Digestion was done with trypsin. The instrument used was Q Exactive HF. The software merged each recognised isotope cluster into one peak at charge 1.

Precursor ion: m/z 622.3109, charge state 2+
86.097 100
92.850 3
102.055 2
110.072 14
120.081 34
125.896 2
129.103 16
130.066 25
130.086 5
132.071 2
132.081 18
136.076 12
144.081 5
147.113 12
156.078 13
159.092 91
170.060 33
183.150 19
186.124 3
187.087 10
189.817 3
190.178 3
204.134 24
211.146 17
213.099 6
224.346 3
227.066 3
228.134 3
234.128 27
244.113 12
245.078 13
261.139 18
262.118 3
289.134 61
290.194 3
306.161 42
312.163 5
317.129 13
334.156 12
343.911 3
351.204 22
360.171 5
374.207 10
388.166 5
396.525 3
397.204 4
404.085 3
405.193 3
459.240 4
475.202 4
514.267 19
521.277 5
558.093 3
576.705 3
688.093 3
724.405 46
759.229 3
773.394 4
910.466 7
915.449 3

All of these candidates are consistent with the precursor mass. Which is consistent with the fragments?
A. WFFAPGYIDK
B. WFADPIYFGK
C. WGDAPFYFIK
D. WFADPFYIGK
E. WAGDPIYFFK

B, which is WFADPIYFGK. Looking at matched b and y ions, we get 3 for A, 8 for B, 2 for C, 6 for D and 1 for E.

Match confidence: 99%
Peak identities: imm L/I = 86.097, imm W = 159.092, y6 = 724.405, a2 = 306.161, imm F = 120.081, y2 = 204.134, y3 = 351.204, y4 = 514.267, internal-PI-CO = 183.150, internal-PI = 211.146, y1-H2O = 129.103, y1 = 147.113, imm Y = 136.076, b2 = 334.156, internal-PIY = 374.207, y8 = 910.466, y1-NH3 = 130.086, internal-PIYF = 521.277, y2-H2O = 186.124, b3 = 405.193